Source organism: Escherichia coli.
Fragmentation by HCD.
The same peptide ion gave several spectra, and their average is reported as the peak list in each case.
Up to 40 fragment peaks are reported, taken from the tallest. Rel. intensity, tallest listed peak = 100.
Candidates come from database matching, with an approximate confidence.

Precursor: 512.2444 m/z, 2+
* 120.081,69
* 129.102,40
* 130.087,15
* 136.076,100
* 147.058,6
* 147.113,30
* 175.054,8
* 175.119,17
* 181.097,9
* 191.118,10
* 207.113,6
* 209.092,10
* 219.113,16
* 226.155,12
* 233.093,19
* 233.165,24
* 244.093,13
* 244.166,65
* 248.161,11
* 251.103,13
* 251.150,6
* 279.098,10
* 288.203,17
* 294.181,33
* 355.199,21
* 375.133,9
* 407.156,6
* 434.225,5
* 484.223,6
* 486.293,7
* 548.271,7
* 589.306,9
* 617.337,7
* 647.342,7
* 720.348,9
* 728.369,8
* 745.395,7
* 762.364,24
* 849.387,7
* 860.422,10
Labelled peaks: 147.11 y1, 244.17 y2, 486.29 y4, 617.34 y5, 745.40 y6, 860.42 y7, 279.10 b2, 407.16 b3, 129.10 y1-H2O, 130.09 y1-NH3, 226.16 y2-H2O, 355.20 y3-H2O, 728.37 y6-NH3, 251.10 a2, 244.09 internal DQ, 375.13 internal DQM, 136.08 immonium Y
Leading candidate: YDQMLEPK
Confidence: confident, 99%
Modified residues: none
Molecular formula: C45H70N10O15S
Theoretical neutral mass: 1022.4743 Da
Explained intensity: 53%
Protein: NADH-quinone oxidoreductase subunit B (nuoB, P0AFC7)
Species: Escherichia coli
Stretches of unproven order: L5-E6